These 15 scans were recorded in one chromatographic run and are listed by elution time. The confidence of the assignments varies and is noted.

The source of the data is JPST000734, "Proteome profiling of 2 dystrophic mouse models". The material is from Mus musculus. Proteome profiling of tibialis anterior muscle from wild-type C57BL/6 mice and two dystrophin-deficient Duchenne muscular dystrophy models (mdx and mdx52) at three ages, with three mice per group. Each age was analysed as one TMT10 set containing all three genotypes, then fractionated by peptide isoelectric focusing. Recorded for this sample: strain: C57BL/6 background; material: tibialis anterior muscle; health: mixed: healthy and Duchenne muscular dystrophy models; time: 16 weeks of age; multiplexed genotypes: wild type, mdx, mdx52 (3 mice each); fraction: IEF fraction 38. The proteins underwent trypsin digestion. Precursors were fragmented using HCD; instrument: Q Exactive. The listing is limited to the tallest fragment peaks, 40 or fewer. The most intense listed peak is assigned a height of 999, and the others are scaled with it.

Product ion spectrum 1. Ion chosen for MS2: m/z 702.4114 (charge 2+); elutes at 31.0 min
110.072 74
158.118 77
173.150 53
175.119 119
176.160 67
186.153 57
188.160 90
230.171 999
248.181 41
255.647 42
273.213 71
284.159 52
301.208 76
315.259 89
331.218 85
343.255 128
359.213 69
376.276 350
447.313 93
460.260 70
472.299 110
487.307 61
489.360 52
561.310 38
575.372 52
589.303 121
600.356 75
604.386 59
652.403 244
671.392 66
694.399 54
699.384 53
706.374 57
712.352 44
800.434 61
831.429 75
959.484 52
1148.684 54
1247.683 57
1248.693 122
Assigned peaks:
- 376.276: y1 +K[TMT6plex]
- 604.386: y2 +K[Succinyl]
- 343.255: b1 +[TMT6plex]-L
- 472.299: b2 +E
- 600.356: b3 +Q
- 671.392: b4 +A
- 800.434: b5 +E
- 315.259: a1
- 230.171: cleaved tag
Sequence: [TMT6plex]-LEQAEK[Succinyl]K[TMT6plex]
Est. probability: 90%
Monoisotopic mass: 1402.8073 Da
Backbone bonds with an ion: 6 of 6
Protein's organism: Mus musculus

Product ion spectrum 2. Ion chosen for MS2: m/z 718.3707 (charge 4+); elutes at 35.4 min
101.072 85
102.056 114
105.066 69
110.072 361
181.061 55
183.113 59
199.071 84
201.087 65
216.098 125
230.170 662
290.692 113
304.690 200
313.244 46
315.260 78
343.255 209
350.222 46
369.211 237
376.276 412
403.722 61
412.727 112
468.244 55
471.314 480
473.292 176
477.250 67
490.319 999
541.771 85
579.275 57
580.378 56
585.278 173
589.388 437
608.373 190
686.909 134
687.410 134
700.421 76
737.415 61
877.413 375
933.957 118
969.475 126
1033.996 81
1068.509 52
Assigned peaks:
- 376.276: y1 +K[TMT6plex]
- 490.319: y2 +N
- 589.388: y3 +V
- 343.255: b1 +[TMT6plex]-I
- 471.314: b2 +Q
- 608.373: b3 +H
- 304.690: b3++
- 737.415: b4 +E
- 369.211: b4++
- 412.727: b5++ +S
- 477.250: b6++ +E
- 541.771: b7++ +E
- 877.413: b13++
- 585.278: b13+++
- 933.957: b14++ +I
- 969.475: b15++ +A
- 1033.996: b16++ +E
- 473.292: y2-NH3
- 700.421: y4-NH3
- 403.722: b5-H2O++
- 468.244: b6-H2O++
- 1068.509: b17-H2O++
- 315.260: a1
- 580.378: a3
- 201.087: internal EA
- 216.098: internal SQ
- 101.072: Imm-Q
- 102.056: Imm-E
- 110.072: Imm-H
- 230.170: cleaved tag
Sequence: [TMT6plex]-IQHESEEAEERADIAESQVNK[TMT6plex]
Est. probability: 75%
Could also be: none of these (25%)

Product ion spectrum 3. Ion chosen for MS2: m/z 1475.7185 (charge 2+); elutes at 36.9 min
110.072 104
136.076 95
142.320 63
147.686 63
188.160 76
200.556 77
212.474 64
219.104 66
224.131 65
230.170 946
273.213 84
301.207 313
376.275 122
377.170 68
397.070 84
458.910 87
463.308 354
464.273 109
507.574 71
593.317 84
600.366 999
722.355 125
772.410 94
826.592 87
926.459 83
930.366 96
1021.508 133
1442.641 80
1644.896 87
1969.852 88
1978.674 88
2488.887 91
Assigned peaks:
- 376.275: y1 +K[TMT6plex]
- 463.308: y2 +S
- 600.366: y3 +H
- 772.410: y5 +GD
- 301.207: b1 +[TMT6plex]-A
- 464.273: b2 +Y
- 593.317: b3 +E
- 722.355: b4 +E
- 1021.508: b7 +IAD
- 273.213: a1
- 110.072: Imm-H
- 136.076: Imm-Y
- 230.170: cleaved tag
Sequence: [TMT6plex]-AYEEIADEERFEVHTEGDHSK[TMT6plex] picked at isotope +1
Est. probability: 90%
Monoisotopic mass: 2948.4194 Da
Backbone bonds with an ion: 9 of 20
Protein's organism: Mus musculus

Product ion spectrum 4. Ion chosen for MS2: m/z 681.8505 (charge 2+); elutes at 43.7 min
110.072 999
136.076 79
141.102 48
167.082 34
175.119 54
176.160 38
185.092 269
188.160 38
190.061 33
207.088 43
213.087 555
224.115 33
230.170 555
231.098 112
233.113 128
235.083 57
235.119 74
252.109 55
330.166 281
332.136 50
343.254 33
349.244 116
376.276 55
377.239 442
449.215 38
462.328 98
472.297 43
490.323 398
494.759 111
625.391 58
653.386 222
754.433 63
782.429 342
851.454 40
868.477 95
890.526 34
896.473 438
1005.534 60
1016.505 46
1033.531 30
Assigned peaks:
- 233.113: y2 +DV
- 330.166: y3 +P
- 377.239: b1 +[TMT6plex]-F
- 490.323: b2 +I
- 653.386: b3 +Y
- 782.429: b4 +E
- 896.473: b5 +N
- 1033.531: b6 +H
- 449.215: y4-H2O
- 1016.505: b6-NH3
- 349.244: a1
- 462.328: a2
- 625.391: a3
- 754.433: a4
- 868.477: a5
- 1005.534: a6
- 185.092: internal PD-CO
- 213.087: internal PD
- 224.115: internal NH-CO
- 235.119: internal HP
- 252.109: internal NH
- 110.072: Imm-H
- 136.076: Imm-Y
- 230.170: cleaved tag
Sequence: [TMT6plex]-FIYENHPDV
Est. probability: 99%
Monoisotopic mass: 1361.6819 Da
Backbone bonds with an ion: 7 of 8
Protein's organism: Mus musculus

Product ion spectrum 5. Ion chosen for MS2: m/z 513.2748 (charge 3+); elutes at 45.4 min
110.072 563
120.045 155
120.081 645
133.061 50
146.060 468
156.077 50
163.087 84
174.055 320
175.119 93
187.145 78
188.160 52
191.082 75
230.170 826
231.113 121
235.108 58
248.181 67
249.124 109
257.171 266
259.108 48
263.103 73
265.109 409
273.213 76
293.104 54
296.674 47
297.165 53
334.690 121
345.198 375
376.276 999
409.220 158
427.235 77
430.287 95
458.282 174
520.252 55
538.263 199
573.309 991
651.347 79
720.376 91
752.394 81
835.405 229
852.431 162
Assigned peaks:
- 376.276: y1 +K[TMT6plex]
- 257.171: y2++ +H
- 345.198: b1 +[TMT6plex]-D
- 458.282: b2 +L
- 573.309: b3 +D
- 720.376: b4 +F
- 835.405: b5 +D
- 430.287: a2
- 235.108: internal DF-CO
- 263.103: internal DF
- 110.072: Imm-H
- 120.081: Imm-F
- 230.170: cleaved tag
Sequence: [TMT6plex]-DLDFDW[Trp->Kynurenin]HK[TMT6plex]
Est. probability: 90%
Monoisotopic mass: 1536.7978 Da
Backbone bonds with an ion: 7 of 7
Protein's organism: Mus musculus

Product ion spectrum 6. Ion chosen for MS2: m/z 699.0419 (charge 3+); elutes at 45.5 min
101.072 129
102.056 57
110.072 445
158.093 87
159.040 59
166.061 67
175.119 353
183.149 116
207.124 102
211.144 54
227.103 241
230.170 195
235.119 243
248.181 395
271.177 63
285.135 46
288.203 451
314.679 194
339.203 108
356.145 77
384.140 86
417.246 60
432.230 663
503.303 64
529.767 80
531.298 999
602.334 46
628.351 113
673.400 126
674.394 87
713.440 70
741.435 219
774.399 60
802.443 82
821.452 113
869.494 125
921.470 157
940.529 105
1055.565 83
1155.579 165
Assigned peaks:
- 175.119: y1 +R
- 288.203: y2 +L
- 417.246: y3 +E
- 774.399: y5 +K[Succinyl]E
- 921.470: y6 +F
- 529.767: y7++ +H
- 1155.579: y8 +P
- 432.230: b2 +[TMT6plex]-SD
- 531.298: b3 +V
- 628.351: b4 +P
- 741.435: b5 +I
- 869.494: b6 +Q
- 940.529: b7 +A
- 158.093: y1-NH3
- 271.177: y2-NH3
- 503.303: a3
- 713.440: a5
- 183.149: internal PI-CO
- 207.124: internal PH-CO
- 211.144: internal PI
- 235.119: internal PH
- 285.135: internal HF
- 339.203: internal PIQ
- 101.072: Imm-Q
- 102.056: Imm-E
- 110.072: Imm-H
- 230.170: cleaved tag
Sequence: [TMT6plex]-SDVPIQAPHFK[Succinyl]EELR
Est. probability: 85%
Could also be: none of these (15%)
Monoisotopic mass: 2094.0949 Da
Backbone bonds with an ion: 12 of 14
Protein's organism: Mus musculus

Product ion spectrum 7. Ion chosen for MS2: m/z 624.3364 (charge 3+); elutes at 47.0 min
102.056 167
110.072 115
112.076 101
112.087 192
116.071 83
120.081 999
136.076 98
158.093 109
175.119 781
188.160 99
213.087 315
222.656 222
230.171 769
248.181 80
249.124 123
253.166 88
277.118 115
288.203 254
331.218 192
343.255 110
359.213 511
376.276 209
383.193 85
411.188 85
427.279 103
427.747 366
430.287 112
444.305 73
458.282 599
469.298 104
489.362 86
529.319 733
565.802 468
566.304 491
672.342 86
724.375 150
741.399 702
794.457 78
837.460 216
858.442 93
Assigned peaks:
- 175.119: y1 +R
- 331.218: y2 +R
- 444.305: y3 +L
- 222.656: y3++
- 427.747: y7++
- 565.802: y9++ +FE
- 359.213: b1 +[TMT6plex]-E
- 458.282: b2 +V
- 529.319: b3 +A
- 741.399: b5 +PD
- 158.093: y1-NH3
- 427.279: y3-NH3
- 724.375: y6-NH3
- 837.460: y7-NH3
- 430.287: a2
- 213.087: internal PD
- 249.124: internal FE-CO
- 277.118: internal FE
- 383.193: internal VAPD
- 411.188: internal ELD[Dehydrated]A
- 102.056: Imm-E
- 112.087: Imm-R-NH3
- 120.081: Imm-F
- 230.171: cleaved tag
- 566.304: y9++ isotope
Sequence: [TMT6plex]-EVAPDFELD[Dehydrated]AELRR
Est. probability: 75%
Could also be: [TMT6plex]-EVAPDFELDAE[Dehydrated]LRR (10%); none of these (15%)
Too few site-determining ions to place the modification firmly.
Protein's organism: Mus musculus

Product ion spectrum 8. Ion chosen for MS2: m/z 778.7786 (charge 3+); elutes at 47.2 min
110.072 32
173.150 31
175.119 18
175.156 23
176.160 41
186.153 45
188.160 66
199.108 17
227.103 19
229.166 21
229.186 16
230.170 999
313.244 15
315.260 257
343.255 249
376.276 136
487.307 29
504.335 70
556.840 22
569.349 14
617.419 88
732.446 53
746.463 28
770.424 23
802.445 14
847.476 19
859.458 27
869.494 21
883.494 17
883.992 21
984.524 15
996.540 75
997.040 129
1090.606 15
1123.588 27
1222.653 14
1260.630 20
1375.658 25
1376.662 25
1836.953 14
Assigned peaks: nothing assigned
Sequence: unknown

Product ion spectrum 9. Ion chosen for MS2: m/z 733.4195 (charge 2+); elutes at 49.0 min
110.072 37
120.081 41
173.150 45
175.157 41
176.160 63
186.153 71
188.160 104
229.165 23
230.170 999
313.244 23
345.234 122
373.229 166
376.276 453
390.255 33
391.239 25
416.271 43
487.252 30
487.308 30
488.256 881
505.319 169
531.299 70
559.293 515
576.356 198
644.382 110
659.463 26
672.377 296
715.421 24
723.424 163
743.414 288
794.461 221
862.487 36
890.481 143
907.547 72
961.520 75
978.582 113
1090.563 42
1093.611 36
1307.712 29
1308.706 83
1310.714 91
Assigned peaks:
- 376.276: y1 +K[TMT6plex]
- 505.319: y2 +E
- 576.356: y3 +A
- 723.424: y4 +F
- 794.461: y5 +A
- 907.547: y6 +I
- 978.582: y7 +A
- 1093.611: y8 +D
- 373.229: b1 +[TMT6plex]-E[Methyl]
- 488.256: b2 +D
- 559.293: b3 +A
- 672.377: b4 +I
- 743.414: b5 +A
- 890.481: b6 +F
- 961.520: b7 +A
- 1090.563: b8 +E
- 487.308: y2-H2O
- 345.234: a1
- 531.299: a3
- 644.382: a4
- 715.421: a5
- 862.487: a6
- 120.081: Imm-F
- 230.170: cleaved tag
Sequence: [TMT6plex]-E[Methyl]DAIAFAEK[TMT6plex]
Est. probability: 90%
Monoisotopic mass: 1464.8230 Da
Backbone bonds with an ion: 8 of 8
Protein's organism: Mus musculus

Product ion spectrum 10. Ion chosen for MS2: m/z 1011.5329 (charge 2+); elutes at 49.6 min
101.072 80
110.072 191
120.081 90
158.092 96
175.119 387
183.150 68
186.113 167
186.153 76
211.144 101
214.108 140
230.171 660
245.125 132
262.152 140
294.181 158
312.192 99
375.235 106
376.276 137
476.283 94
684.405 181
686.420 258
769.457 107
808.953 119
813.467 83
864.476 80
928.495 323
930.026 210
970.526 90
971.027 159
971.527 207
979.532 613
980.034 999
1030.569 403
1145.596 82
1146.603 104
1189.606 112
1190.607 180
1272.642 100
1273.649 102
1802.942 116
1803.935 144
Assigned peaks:
- 175.119: y1 +R
- 262.152: y2 +S
- 375.235: y3 +I
- 476.283: y4 +T
- 686.420: y6 +PL
- 813.467: b5
- 928.495: b6 +D
- 1189.606: b8 +FN
- 158.092: y1-NH3
- 245.125: y2-NH3
- 769.457: y7-CH4SO
- 1030.569: y9-CH4SO
- 1145.596: y10-CH4SO
- 1272.642: b9-CH4SO
- 979.532: precursor-CH4SO++
- 294.181: internal PLT-H2O
- 312.192: internal PLT
- 101.072: Imm-Q
- 120.081: Imm-F
- 230.171: cleaved tag
- 980.034: precursor-CH4SO++ isotope
- 1146.603: y10-CH4SO isotope
- 1273.649: b9-CH4SO isotope
Sequence: [TMT6plex]-LQGGK[Succinyl]DFNM[Oxidation]PLTISR
Est. probability: 85%
Could also be: none of these (15%)
Monoisotopic mass: 2021.0455 Da
Backbone bonds with an ion: 8 of 14
Protein's organism: Mus musculus

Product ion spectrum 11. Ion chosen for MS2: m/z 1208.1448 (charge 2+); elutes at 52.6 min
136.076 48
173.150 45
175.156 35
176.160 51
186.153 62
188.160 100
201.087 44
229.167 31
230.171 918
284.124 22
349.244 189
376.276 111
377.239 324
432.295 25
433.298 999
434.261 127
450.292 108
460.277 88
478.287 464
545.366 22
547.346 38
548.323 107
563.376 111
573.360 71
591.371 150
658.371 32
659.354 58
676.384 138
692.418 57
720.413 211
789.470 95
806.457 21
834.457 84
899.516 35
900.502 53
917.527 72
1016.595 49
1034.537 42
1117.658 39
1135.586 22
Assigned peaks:
- 376.276: y1 +K[TMT6plex]
- 433.298: y2 +G
- 548.323: y3 +D
- 676.384: y4 +Q
- 789.470: y5 +I
- 917.527: y6 +Q
- 1016.595: y7 +V
- 377.239: b1 +[TMT6plex]-F
- 478.287: b2 +T
- 591.371: b3 +I
- 720.413: b4 +E
- 834.457: b5 +N
- 1034.537: b7 +E[Methyl]G
- 1135.586: b8 +T
- 658.371: y4-H2O
- 659.354: y4-NH3
- 899.516: y6-H2O
- 900.502: y6-NH3
- 460.277: b2-H2O
- 573.360: b3-H2O
- 349.244: a1
- 450.292: a2
- 563.376: a3
- 692.418: a4
- 806.457: a5
- 201.087: internal E[Methyl]G
- 136.076: Imm-Y
- 230.171: cleaved tag
Sequence: [TMT6plex]-FTIENE[Methyl]GTYTVQIQDGK[TMT6plex]
Est. probability: 90%
Monoisotopic mass: 2414.2735 Da
Backbone bonds with an ion: 14 of 16
Protein's organism: Mus musculus

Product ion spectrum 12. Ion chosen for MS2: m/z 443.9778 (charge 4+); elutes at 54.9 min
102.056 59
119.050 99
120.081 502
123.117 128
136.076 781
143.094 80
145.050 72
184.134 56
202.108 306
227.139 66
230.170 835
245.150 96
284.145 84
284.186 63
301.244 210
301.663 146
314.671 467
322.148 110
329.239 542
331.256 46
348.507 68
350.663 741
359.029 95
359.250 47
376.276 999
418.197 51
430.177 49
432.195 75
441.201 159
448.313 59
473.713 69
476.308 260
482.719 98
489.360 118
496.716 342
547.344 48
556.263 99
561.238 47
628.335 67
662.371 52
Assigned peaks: nothing assigned
Sequence: unknown

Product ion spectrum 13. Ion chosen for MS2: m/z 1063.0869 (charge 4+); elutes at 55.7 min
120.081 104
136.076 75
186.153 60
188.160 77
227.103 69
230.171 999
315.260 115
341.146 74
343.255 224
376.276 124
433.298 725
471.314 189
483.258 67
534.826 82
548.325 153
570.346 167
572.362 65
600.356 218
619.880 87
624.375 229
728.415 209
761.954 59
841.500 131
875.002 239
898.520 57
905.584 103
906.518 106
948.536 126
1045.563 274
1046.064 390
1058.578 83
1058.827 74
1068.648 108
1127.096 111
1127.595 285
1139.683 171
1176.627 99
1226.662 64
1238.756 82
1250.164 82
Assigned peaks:
- 376.276: y1 +K[TMT6plex]
- 433.298: y2 +G
- 548.325: y3 +D
- 905.584: y4 +K[TMT6plex]
- 1068.648: y5 +Y
- 534.826: y5++
- 1139.683: y6 +A
- 570.346: y6++
- 1238.756: y7 +V
- 619.880: y7++
- 761.954: y10++ +NGL
- 875.002: y12++ +PE
- 948.536: y13++ +F
- 343.255: b1 +[TMT6plex]-L
- 471.314: b2 +Q
- 600.356: b3 +E
- 728.415: b4 +Q
- 841.500: b5 +L
- 898.520: b6 +G
- 1127.595: b8 +ND
- 1226.662: b9 +V
- 906.518: b12++ +VEK[TMT6plex]
- 1045.563: b14++ +YD
- 1127.096: b15++ +Y
- 1176.627: b16++ +V
- 1250.164: b17++ +F
- 315.260: a1
- 572.362: a3
- 227.103: internal PE
- 341.146: internal PEN
- 120.081: Imm-F
- 136.076: Imm-Y
- 230.171: cleaved tag
- 1046.064: b14++ isotope
Sequence: [TMT6plex]-LQEQLGNDVVEK[TMT6plex]YDYVFPENGLVAYK[TMT6plex]DGK[TMT6plex] picked at isotope +2
Est. probability: 99%
Monoisotopic mass: 4246.2973 Da
Backbone bonds with an ion: 21 of 28
Protein's organism: Mus musculus

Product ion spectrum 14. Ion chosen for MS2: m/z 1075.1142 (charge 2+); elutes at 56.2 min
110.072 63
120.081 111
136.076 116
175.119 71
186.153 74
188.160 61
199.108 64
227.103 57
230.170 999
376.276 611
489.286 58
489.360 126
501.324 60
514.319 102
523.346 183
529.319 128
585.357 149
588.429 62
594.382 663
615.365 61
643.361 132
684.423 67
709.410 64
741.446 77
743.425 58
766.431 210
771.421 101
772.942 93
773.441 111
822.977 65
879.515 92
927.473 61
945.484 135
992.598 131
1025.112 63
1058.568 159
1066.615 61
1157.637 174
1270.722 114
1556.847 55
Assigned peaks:
- 376.276: y1 +K[TMT6plex]
- 523.346: y2 +F
- 594.382: y3 +A
- 709.410: y4 +D
- 766.431: y5 +G
- 879.515: y6 +I
- 992.598: y7 +L
- 529.319: b2 +[TMT6plex]-AK[Succinyl]
- 643.361: b3 +N
- 771.421: b4 +Q
- 945.484: b6 +SS
- 1058.568: b7 +L
- 1157.637: b8 +V
- 1270.722: b9 +L
- 927.473: b6-H2O
- 501.324: a2
- 615.365: a3
- 743.425: a4
- 120.081: Imm-F
- 230.170: cleaved tag
Sequence: [TMT6plex]-AK[Succinyl]NQSSLVLIGDAFK[TMT6plex]
Est. probability: 90%
Monoisotopic mass: 2148.2196 Da
Backbone bonds with an ion: 12 of 14
Protein's organism: Mus musculus

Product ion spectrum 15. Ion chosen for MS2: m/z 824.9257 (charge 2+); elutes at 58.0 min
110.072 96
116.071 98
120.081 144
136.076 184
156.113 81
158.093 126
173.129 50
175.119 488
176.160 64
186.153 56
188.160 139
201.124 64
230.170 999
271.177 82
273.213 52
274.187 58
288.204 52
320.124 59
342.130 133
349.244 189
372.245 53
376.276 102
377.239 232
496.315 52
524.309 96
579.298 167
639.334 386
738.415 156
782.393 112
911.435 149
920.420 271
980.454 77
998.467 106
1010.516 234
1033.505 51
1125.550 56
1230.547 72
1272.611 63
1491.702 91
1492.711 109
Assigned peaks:
- 175.119: y1 +R
- 288.204: y2 +L
- 738.415: y6
- 1010.516: y8 +E[Methyl]E
- 1125.550: y9 +D
- 1272.611: y10 +F
- 377.239: b1 +[TMT6plex]-F
- 524.309: b2 +F
- 639.334: b3 +D
- 782.393: b4 +E[Methyl]
- 911.435: b5 +E
- 998.467: b6 +S
- 158.093: y1-NH3
- 271.177: y2-NH3
- 980.454: b6-H2O
- 1230.547: b8-H2O
- 349.244: a1
- 496.315: a2
- 173.129: internal SL-CO
- 201.124: internal SL
- 120.081: Imm-F
- 136.076: Imm-Y
- 230.170: cleaved tag
Sequence: [TMT6plex]-FFDE[Methyl]ESYSLLR
Est. probability: 85%
Could also be: none of these (15%)
Monoisotopic mass: 1647.8347 Da
Backbone bonds with an ion: 8 of 10
Protein's organism: Mus musculus